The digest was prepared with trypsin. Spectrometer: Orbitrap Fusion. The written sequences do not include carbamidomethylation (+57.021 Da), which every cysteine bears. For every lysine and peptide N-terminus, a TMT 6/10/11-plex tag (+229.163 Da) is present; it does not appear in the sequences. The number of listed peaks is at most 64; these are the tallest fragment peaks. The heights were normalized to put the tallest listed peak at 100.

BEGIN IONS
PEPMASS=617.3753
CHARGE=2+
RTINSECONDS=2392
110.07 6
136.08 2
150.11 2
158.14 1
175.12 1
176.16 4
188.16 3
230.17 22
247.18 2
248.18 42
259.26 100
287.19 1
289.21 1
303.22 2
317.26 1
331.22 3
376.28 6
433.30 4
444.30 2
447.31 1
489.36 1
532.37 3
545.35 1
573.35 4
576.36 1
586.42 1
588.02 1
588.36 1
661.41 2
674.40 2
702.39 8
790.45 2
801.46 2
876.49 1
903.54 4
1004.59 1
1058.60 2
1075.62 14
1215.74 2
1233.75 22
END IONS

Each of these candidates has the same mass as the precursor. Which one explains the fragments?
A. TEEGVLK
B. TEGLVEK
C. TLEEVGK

Option C. For the b and y ions, the match counts are 4 for A, 3 for B and 11 for C.

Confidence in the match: 99%
Marked peaks:
230.17  cleaved tag
1233.75  p
702.39  b4
376.28  y1
433.30  y2
573.35  b3
903.54  y6
331.22  b1
532.37  y3
661.41  y4
444.30  b2
303.22  a1
674.40  a4
801.46  b5
790.45  y5
545.35  a3